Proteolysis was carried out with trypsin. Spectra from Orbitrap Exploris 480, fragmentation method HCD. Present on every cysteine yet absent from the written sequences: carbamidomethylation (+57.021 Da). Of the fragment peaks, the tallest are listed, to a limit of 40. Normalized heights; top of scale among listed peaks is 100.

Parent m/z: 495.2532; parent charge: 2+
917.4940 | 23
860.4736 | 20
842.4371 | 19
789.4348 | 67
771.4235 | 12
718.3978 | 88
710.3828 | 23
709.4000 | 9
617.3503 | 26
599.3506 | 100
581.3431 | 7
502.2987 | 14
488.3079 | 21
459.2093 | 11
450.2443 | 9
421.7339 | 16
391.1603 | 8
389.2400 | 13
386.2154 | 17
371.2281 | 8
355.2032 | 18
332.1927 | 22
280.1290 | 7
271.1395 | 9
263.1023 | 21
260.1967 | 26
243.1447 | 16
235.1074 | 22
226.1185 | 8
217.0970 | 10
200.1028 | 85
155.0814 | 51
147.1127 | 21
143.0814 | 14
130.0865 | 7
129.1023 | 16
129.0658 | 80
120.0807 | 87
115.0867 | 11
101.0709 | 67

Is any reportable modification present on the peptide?
No.

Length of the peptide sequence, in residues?
Residue count: 9.

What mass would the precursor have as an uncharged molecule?
By the relation M = (m/z − 1.00728) × 2, M is 988.492 Da.

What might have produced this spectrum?
FDQPGIGQK (prob. 0.90)

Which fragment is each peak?
y(1) = 147.1127, y(3) = 332.1927, y(5) = 502.2987, y(6) = 599.3506, y(8) = 842.4371, b(2) = 263.1023, b(3) = 391.1603, y(1)-18 = 129.1023, y(1)-17 = 130.0865, y(7)-17 = 710.3828, a(2) = 235.1074, imm(Q) = 101.0709, imm(F) = 120.0807

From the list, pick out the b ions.
b2 and b3.

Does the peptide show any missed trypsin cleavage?
Missed sites: 0.

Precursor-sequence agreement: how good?
Taking 495.2562 as the calculated m/z, the error equals -6.0 ppm.